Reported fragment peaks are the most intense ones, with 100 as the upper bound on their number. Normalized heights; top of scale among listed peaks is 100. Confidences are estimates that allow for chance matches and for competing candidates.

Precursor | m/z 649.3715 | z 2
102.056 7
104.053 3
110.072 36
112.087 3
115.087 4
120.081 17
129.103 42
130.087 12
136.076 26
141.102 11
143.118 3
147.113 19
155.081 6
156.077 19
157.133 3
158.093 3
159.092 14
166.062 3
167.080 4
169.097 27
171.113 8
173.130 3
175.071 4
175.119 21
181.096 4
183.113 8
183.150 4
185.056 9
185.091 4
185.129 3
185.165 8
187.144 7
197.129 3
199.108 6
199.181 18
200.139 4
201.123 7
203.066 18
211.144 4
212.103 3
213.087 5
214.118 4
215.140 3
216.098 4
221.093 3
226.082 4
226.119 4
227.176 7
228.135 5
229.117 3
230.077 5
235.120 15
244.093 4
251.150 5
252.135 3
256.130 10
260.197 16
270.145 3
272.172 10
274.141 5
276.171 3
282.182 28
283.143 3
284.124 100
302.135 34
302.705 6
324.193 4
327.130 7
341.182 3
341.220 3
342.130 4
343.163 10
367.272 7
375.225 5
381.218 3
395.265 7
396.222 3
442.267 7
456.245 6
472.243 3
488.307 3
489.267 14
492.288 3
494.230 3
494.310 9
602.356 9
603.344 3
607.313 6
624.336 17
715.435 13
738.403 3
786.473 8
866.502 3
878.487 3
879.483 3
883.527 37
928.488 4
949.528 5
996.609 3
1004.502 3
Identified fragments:
| m/z | ion |
|---|---|
| 147.11 | y1 +K |
| 260.20 | y2 +L |
| 375.23 | y3 +D |
| 489.27 | y4 +N |
| 602.36 | y5 +L |
| 715.44 | y6 +L |
| 786.47 | y7 +A |
| 883.53 | y8 +P |
| 442.27 | y8^2 |
| 996.61 | y9 +I |
| 203.07 | b2 +DS |
| 302.14 | b3 +V |
| 129.10 | y1-H2O |
| 130.09 | y1-NH3 |
| 472.24 | y4-NH3 |
| 866.50 | y8-NH3 |
| 185.06 | b2-H2O |
| 284.12 | b3-H2O |
| 175.07 | a2 |
| 274.14 | a3 |
| 282.18 | internal-IPA |
| 341.22 | internal-LLN |
| 343.16 | internal-LND |
| 395.27 | internal-IPAL |
| 456.25 | internal-LLND |
| 624.34 | internal-PALLND |
ID: DSVIPALLNDLK
How sure: firm
Competing matches: -
Modifications: none | Chemical formula: C58H100N14O19 | Calculated monoisotopic mass: 1296.7289 Da | Intensity explained: 47% | Protein match: Clustered mitochondria protein homolog (clu1, Q7RY84) | Residues: 727-738 | Observed mass: 1296.728 Da | Residues whose order the peaks leave open: D1-S2

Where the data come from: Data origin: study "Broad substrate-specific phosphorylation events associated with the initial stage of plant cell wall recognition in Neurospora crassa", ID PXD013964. The origin of the sample is Neurospora crassa. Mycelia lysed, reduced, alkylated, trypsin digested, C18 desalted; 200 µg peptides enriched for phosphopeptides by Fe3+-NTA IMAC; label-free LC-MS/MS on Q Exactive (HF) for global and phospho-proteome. The digestion used trypsin.